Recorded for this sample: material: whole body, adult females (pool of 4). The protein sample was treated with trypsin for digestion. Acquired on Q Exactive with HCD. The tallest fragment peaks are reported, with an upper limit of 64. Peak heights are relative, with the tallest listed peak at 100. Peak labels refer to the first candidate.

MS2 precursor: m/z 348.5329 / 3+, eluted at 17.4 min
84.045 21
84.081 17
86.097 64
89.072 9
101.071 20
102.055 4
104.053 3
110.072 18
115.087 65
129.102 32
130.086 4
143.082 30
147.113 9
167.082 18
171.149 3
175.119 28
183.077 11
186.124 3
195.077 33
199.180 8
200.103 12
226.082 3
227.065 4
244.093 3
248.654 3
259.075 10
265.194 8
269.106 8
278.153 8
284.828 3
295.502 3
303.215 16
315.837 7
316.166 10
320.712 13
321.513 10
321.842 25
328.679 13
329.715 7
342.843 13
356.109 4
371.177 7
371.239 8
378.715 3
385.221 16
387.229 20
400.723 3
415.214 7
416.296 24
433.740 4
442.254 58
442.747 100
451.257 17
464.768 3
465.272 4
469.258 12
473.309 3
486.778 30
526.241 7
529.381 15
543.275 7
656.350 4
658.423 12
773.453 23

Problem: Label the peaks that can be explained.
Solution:
m/z 175.119: y1
m/z 303.215: y2
m/z 416.296: y3
m/z 529.381: y4
m/z 265.194: y4++
m/z 658.423: y5
m/z 329.715: y5++
m/z 773.453: y6
m/z 387.229: y6++
m/z 451.257: y7++
m/z 486.778: y8++
m/z 143.082: b2
m/z 320.712: y5-H2O++
m/z 378.715: y6-NH3++
m/z 442.254: y7-H2O++
m/z 442.747: y7-NH3++
m/z 115.087: a2
m/z 200.103: int(AQ)
m/z 244.093: int(QD)
m/z 84.045: E-H2O immonium
m/z 84.081: K-NH3 immonium
m/z 86.097: L/I immonium
m/z 101.071: Q immonium
m/z 102.055: E immonium

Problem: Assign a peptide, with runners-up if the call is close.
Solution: AAQDELLKR (near certain, 99%)